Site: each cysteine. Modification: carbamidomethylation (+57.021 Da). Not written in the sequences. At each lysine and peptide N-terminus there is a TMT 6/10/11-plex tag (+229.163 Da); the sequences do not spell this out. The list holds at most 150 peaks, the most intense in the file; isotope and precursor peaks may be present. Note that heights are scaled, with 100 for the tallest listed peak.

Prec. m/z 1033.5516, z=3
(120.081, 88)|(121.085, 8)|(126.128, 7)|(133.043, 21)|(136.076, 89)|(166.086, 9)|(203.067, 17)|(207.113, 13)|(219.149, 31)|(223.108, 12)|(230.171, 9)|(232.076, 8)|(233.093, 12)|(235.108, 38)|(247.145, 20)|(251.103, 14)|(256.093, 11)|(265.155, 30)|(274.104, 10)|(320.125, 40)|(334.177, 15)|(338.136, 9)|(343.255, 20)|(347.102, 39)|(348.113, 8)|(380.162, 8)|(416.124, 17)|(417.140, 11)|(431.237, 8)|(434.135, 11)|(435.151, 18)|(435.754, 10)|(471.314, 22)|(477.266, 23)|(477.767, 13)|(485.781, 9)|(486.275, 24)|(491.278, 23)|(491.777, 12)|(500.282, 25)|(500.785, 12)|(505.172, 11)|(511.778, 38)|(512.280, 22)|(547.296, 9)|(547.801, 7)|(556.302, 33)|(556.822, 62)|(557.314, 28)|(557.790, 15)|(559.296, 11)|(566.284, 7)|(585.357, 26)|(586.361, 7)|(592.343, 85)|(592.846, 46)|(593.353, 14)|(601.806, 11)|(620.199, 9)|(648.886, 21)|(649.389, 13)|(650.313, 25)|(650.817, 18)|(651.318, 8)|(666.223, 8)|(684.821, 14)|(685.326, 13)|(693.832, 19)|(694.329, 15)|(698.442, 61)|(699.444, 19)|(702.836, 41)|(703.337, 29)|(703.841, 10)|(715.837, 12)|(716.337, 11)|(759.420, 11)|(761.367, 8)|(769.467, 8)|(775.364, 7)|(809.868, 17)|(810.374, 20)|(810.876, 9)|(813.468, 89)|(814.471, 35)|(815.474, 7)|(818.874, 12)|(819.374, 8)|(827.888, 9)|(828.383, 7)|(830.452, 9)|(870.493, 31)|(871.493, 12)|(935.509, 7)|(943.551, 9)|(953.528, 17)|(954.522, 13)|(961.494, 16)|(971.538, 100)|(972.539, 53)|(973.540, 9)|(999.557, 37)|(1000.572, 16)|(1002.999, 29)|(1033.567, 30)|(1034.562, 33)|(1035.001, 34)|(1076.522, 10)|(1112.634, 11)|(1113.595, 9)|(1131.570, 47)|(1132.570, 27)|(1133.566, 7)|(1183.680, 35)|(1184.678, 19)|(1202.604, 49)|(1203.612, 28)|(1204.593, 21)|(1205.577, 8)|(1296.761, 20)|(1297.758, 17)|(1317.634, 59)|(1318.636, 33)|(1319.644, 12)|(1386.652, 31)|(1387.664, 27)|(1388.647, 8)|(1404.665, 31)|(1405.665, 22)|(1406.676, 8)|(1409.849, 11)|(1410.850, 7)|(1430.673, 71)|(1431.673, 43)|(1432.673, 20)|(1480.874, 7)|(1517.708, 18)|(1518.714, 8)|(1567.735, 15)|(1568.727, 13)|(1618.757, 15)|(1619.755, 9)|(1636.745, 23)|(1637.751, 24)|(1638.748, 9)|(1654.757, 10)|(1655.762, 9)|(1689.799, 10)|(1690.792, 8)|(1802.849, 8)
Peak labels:
431.24 → y3
559.30 → y4
759.42 → y6
830.45 → y7
961.49 → y8
1076.52 → y9
1204.59 → y11
1430.67 → y13
715.84 → y13^2
1517.71 → y14
1618.76 → y15
809.87 → y15^2
1689.80 → y16
1802.85 → y17
343.26 → b1
769.47 → b5
999.56 → b7
1112.63 → b8
1183.68 → b9
1296.76 → b10
1409.85 → b11
1480.87 → b12
230.17 → cleaved tag
126.13 → tag reporter
716.34 → y13^2+i
810.37 → y15^2+i
810.88 → y15^2+2i
1184.68 → b9+i
1297.76 → b10+i
1410.85 → b11+i
1431.67 → y13+i
1432.67 → y13+2i
1518.71 → y14+i
1619.76 → y15+i
1690.79 → y16+i
Putative peptide: LPLTDTELALIATSPEGADMASLQQQR, 99%
Matched intensity: 18% | From protein: Perilipin (Plin3, A0A8I6A147) | Location: 214-240 | Protein's organism: Rattus norvegicus

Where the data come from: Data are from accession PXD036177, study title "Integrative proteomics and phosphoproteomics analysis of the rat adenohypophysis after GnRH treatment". This one is from Rattus norvegicus. Experimental condition: material: adenohypophysis; multiplexed conditions: negative control and GnRH (gonadorelin) treated. Proteins were cut into peptides with trypsin. Note that the data were acquired on Q Exactive HF with HCD fragmentation.